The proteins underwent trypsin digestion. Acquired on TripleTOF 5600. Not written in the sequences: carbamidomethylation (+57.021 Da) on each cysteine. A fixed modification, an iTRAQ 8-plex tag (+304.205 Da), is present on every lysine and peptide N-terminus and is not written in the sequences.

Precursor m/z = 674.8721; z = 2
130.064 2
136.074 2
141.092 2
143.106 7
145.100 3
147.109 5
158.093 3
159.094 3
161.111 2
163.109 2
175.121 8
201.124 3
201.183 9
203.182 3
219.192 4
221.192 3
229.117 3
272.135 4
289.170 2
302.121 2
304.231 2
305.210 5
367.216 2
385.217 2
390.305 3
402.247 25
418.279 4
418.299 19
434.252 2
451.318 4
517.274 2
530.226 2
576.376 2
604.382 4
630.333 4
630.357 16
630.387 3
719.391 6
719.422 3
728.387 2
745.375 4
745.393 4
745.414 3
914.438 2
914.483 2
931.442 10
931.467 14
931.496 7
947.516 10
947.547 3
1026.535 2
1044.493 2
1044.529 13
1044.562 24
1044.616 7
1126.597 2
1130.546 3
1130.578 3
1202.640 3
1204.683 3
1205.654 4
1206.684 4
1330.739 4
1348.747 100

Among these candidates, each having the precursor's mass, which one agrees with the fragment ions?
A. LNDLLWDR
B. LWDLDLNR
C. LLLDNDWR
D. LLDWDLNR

B (LWDLDLNR).

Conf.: 99%
Assignments: y3 at 402.247 | b1 at 418.299 | y5 at 630.357 | y7 at 931.467 | b5 at 947.516 | y1 at 175.121 | b3 at 719.391 | y2-NH3 at 272.135 | b2 at 604.382 | y6 at 745.375 | a1 at 390.305 | immonium W at 159.094 | y1-NH3 at 158.093 | a2 at 576.376 | WDLD internal at 530.226 | y7-NH3 at 914.438 | y3-NH3 at 385.217 | y4 at 517.274